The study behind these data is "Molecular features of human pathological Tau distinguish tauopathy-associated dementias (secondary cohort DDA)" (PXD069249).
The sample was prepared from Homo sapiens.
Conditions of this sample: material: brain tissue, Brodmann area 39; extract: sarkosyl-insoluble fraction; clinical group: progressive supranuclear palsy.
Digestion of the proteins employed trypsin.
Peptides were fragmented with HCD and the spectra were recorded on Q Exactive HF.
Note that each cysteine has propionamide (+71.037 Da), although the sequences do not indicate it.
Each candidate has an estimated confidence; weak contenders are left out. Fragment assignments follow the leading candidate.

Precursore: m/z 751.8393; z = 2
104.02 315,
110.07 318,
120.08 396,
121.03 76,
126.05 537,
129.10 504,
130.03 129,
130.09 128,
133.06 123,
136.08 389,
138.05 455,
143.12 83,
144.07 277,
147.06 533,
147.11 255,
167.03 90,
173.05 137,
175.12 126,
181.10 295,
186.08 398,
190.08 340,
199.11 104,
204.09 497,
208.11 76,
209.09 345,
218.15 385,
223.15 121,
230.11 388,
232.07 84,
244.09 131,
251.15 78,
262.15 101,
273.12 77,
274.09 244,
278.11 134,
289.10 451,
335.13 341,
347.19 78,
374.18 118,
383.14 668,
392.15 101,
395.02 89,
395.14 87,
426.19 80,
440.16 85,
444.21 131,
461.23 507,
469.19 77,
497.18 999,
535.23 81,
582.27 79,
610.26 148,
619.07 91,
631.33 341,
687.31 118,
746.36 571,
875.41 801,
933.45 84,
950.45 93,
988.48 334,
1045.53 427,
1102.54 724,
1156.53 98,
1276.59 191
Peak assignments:
- 147.11: y1 +K
- 218.15: y2 +A
- 347.19: y3 +E
- 461.23: y4 +N
- 631.33: y6 +AV
- 746.36: y7 +D
- 875.41: y8 +E
- 988.48: y9 +L
- 1045.53: y10 +G
- 1102.54: y11 +G
- 1276.59: y12 +C
- 687.31: y13++ +P
- 129.10: y1-H2O
- 130.09: y1-NH3
- 444.21: y4-NH3
- 209.09: b2-H2O
- 383.14: b3-H2O
- 440.16: b4-H2O
- 497.18: b5-H2O
- 610.26: b6-H2O
- 199.11: a2
- 232.07: int. CG
- 244.09: int. NE
- 289.10: int. CGG
ID: EPCGGLEDAVNEAK
ID confidence: probable, 90%
Alternatives: none found
Molecular formula: C61H99N17O25S
Theoretical neutral mass: 1501.6719 Da
Error: -5.2 ppm
Bonds covered: 12 of 13
Source protein: Collagen alpha-1(VI) chain (COL6A1, P12109)
Position in protein: 167-180
Measured neutral mass: 1501.664 Da
Order not shown by the fragments: A9-V10